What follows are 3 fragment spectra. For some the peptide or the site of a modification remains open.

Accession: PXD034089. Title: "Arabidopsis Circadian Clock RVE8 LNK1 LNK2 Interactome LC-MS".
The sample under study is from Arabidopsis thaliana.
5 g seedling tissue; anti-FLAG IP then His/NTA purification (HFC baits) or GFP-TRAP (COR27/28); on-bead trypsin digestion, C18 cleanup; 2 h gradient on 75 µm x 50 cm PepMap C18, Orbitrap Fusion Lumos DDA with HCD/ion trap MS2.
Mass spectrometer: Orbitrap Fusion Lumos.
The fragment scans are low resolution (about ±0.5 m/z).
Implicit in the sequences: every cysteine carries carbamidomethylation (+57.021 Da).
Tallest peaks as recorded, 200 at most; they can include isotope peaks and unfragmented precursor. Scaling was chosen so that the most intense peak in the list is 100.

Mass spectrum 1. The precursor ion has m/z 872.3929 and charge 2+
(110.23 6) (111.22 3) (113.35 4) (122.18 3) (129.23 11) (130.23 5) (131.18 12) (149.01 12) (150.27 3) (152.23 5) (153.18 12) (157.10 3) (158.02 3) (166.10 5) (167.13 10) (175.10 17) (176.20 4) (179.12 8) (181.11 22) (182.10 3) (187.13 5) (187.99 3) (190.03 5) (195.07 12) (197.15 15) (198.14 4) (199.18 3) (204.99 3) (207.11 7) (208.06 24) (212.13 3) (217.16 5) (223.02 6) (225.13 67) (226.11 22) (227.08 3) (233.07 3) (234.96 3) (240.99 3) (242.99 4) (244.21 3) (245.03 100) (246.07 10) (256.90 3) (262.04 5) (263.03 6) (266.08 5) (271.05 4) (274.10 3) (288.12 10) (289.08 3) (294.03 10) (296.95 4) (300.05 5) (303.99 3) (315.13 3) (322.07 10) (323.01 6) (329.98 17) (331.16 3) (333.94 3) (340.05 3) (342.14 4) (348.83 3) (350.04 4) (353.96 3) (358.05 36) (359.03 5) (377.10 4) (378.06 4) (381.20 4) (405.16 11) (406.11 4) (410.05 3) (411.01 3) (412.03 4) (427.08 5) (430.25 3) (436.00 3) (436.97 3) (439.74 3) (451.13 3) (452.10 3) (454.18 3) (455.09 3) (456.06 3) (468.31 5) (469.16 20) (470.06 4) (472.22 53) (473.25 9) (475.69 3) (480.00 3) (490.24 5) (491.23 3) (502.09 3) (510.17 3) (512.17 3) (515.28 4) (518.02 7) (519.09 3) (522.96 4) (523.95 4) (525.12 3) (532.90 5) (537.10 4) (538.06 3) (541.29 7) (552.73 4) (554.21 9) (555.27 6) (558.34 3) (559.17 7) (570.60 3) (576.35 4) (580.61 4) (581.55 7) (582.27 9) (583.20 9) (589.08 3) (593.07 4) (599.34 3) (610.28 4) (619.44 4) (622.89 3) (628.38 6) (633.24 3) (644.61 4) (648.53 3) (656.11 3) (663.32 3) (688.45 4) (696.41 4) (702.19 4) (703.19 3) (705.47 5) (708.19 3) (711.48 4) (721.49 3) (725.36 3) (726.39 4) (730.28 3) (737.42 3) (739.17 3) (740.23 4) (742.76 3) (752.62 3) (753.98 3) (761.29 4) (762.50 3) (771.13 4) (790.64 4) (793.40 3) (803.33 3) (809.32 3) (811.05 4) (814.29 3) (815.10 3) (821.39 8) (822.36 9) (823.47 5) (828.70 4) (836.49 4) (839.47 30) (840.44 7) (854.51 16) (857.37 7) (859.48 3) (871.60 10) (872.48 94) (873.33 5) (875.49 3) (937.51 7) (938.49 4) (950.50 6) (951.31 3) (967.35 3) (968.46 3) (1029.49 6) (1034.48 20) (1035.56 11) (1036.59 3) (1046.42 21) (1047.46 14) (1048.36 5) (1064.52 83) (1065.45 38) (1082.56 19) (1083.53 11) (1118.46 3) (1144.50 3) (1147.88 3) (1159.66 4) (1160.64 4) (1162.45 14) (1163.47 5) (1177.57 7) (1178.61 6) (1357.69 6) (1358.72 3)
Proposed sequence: SHPM(+15.99)IPQPNSS(+79.97)PSLR 0.55; SHPM(+15.99)IPQPNS(+79.97)SPSLR 0.40
The fragments leave the site open.
Peak labels for the leading candidate:
y10-H3PO4 1064.52
b2 225.13
y4 472.22
y9 1065.45
y8-H3PO4 839.47
b2-NH3 208.06
b4 469.16
y1 175.10
a2 197.15
y10 1162.45
y2 288.12
b3 322.07
a3 294.03
y4 isotope 473.25
a5 554.21
y7-H2O 822.36
b5 582.27
y5-H3PO4 541.29
y11-H3PO4 1177.57
b2-H2O 207.11
y6-H3PO4 628.38
y11-H3PO4 isotope 1178.61
y10 isotope 1163.47
y7-H2O isotope 823.47
b4 isotope 470.06
y6 726.39
y10-H2O 1144.50
b4-H2O 451.13
y1-H2O 157.10

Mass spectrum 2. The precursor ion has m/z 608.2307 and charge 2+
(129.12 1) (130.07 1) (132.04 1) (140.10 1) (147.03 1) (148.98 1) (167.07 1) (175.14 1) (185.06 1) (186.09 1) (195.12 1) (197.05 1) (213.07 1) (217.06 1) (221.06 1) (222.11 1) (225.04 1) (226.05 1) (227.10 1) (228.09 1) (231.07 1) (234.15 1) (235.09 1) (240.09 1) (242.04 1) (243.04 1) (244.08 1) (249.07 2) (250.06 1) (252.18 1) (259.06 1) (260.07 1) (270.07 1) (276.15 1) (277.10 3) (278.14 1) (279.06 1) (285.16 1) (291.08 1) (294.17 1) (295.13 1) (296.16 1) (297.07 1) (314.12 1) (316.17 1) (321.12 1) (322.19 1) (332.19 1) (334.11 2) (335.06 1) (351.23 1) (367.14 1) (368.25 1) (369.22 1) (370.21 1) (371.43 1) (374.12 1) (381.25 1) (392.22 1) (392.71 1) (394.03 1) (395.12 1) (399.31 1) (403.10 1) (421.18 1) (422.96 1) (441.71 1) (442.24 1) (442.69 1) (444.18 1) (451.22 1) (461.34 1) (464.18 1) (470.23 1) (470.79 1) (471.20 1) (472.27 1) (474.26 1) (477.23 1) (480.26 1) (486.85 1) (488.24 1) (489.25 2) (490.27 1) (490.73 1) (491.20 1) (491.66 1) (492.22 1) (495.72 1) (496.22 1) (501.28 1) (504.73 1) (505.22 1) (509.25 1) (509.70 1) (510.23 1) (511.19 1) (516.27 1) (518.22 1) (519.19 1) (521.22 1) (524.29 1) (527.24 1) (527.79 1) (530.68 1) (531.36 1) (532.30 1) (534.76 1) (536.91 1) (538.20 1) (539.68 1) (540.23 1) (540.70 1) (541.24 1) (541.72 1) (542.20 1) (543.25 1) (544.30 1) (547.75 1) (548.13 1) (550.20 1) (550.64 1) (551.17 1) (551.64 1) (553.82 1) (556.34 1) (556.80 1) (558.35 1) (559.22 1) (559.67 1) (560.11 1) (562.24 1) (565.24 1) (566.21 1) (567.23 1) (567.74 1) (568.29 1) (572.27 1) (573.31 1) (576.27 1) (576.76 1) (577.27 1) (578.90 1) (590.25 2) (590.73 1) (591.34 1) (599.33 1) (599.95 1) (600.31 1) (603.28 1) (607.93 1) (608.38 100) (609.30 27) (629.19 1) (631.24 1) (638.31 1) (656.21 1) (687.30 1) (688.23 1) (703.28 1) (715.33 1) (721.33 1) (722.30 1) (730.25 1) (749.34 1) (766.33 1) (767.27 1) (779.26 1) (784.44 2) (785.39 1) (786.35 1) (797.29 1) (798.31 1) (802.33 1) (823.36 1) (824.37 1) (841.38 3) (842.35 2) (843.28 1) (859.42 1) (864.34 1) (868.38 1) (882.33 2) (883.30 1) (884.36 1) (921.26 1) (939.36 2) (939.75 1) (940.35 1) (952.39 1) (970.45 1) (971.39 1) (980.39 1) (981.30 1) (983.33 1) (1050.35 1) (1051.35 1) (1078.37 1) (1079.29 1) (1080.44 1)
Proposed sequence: M(+15.99)EGPES(+79.97)PASSK 0.99
Peak labels:
b2 277.10
y9-H3PO4 841.38
a2 249.07
y5 489.25
y9 939.36
y8-H3PO4 784.44
y8 882.33
b3 334.11
y9-H3PO4 isotope 842.35
b2-H2O 259.06
y6-H3PO4 558.35
y2 234.15
y3 321.12
y8 isotope 883.30
y8-H3PO4 isotope 785.39
y1-H2O 129.12
y1 147.03
y5 isotope 490.27
y6 656.21
b5-H2O 542.20
y10-H3PO4 970.45
y7-H3PO4 687.30
b6-H3PO4 629.19
b8-H3PO4 797.29
precursor-H2O++ 599.33
b3-H2O 316.17
b5-H2O isotope 543.25
y4 392.22
y6-H2O 638.31
b10-H3PO4 971.39
y8-H2O 864.34
b8-H3PO4 isotope 798.31

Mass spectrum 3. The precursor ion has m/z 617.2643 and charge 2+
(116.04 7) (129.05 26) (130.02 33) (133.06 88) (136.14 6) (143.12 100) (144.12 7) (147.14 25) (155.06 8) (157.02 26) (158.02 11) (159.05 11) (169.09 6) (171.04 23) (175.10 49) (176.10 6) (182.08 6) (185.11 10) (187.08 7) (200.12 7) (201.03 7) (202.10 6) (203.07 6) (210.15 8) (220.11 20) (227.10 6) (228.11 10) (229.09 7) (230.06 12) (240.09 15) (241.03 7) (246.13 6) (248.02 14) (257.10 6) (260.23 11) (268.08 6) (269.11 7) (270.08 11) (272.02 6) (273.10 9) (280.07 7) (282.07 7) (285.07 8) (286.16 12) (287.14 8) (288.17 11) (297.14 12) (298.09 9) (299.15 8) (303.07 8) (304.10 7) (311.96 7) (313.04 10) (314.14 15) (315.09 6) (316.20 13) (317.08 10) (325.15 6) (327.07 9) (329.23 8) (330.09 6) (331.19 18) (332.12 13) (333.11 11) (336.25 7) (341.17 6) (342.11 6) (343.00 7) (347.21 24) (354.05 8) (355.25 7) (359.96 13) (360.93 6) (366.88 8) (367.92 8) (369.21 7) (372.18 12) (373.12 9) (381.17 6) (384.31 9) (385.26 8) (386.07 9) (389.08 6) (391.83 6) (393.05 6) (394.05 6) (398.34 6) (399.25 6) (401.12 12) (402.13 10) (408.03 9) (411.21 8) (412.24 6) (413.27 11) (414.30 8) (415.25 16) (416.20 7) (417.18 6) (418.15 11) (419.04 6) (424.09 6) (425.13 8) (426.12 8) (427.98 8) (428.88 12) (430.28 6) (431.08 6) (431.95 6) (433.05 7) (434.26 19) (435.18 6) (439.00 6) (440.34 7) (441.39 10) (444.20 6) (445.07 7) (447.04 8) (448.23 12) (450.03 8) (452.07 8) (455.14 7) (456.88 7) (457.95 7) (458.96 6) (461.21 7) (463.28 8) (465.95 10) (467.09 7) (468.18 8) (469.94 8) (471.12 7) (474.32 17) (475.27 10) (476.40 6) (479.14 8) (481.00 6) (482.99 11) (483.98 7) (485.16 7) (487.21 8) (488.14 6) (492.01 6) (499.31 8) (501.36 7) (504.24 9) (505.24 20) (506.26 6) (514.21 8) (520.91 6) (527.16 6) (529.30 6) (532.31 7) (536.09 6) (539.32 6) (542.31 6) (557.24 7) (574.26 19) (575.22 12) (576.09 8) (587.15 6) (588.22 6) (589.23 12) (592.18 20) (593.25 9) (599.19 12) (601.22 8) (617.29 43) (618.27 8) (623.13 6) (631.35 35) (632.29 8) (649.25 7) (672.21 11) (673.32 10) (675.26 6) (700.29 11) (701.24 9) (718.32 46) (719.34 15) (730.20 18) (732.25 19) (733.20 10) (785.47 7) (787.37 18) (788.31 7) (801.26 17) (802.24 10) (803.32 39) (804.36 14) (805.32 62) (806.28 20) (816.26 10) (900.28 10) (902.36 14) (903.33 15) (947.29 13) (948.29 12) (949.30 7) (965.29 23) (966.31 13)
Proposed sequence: GICSSGS(+79.97)ASSLK 0.90; GICSS(+79.97)GSASSLK 0.05
The fragments leave the site open.
Peak labels for the leading candidate:
a2 143.12
y9-H3PO4 805.32
y8-H3PO4 718.32
y7-H3PO4 631.35
y1 147.14
y3 347.21
b2 171.04
y9-H3PO4 isotope 806.28
b5 or y5 505.24
y4 434.26
y6-H3PO4 574.26
b3 331.19
y9 903.33
y8-H3PO4 isotope 719.34
b4 418.15
y2 260.23
y6 672.21
b3-H2O 313.04
y8 816.26
b5-H2O 487.21
y7-H3PO4 isotope 632.29
y3-H2O 329.23
y4 isotope 435.18